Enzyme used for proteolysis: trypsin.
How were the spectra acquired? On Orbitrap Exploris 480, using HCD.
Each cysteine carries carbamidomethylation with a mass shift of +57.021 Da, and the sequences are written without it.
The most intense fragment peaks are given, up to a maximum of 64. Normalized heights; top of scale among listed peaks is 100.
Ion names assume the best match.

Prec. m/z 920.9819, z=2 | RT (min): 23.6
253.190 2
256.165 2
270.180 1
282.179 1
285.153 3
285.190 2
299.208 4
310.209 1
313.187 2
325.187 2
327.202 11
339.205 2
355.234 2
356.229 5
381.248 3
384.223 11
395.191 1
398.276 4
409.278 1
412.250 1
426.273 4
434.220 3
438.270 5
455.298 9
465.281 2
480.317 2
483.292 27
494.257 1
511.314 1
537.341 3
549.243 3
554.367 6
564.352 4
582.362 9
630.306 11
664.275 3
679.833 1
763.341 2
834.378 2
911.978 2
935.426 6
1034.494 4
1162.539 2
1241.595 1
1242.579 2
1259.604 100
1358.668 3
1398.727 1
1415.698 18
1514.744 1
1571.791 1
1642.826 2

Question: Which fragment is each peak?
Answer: 434.22 (y3 +CVR), 549.24 (y4 +D), 664.28 (y5 +D), 763.34 (y6 +V), 834.38 (y7 +A), 935.43 (y8 +T), 1034.49 (y9 +V), 1162.54 (y10 +Q), 1259.60 (y11 +P), 630.31 (y11^2), 1358.67 (y12 +V), 679.83 (y12^2), 1415.70 (y13 +G), 1514.74 (y14 +V), 1571.79 (y15 +G), 1642.83 (y16 +A), 270.18 (b3 +VVA), 327.20 (b4 +G), 426.27 (b5 +V), 483.29 (b6 +G), 582.36 (b7 +V), 1241.60 (y11-18), 1242.58 (y11-17), 465.28 (b6-18), 564.35 (b7-18), 299.21 (a4), 398.28 (a5), 455.30 (a6), 554.37 (a7), 911.98 (precursor-18^2), 256.17 (internal VGV), 285.15 (internal AGVG), 313.19 (internal GVGV), 325.19 (internal VPQ)

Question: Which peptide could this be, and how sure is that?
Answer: VVAGVGVPQVTAVDDCVR (99%)

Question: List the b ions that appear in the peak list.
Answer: b3, b4, b5, b6 and b7.